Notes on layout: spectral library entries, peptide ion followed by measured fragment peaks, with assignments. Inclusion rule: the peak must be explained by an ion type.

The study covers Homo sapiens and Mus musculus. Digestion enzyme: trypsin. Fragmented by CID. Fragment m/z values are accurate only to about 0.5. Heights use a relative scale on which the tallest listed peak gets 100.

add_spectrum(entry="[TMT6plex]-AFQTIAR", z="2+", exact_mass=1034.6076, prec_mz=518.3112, peaks=[
    (158.02,13,"y1-NH3"),
    (175.12,54,"y1"),
    (229.05,14,"y2-NH3"),
    (246.05,4,"y2"),
    (273.19,13,"a1"),
    (301.11,22,"b1"),
    (342.13,5,"y3-NH3"),
    (359.17,16,"y3"),
    (420.14,4,"a2"),
    (448.18,16,"b2"),
    (460.11,15,"y4"),
    (509.39,100,"precursor-H2O(2+)"),
    (576.23,27,"b3"),
    (588.25,12,"y5"),
    (589.25,4,"y5 M+1"),
    (649.27,6,"a4"),
    (659.27,24,"b4-H2O"),
    (677.25,65,"b4"),
    (678.33,27,"b4 M+1"),
    (735.29,45,"y6"),
    (736.42,10,"y6 M+1"),
    (762.36,17,"a5"),
    (772.37,15,"b5-H2O"),
    (843.38,4,"b6-H2O"),
    (844.41,4,"b6-NH3"),
    (861.36,76,"b6")
])
Confidence in the match: probable, 90%
Runners-up: [TMT6plex]-AFQTLAR - unlikely, 5%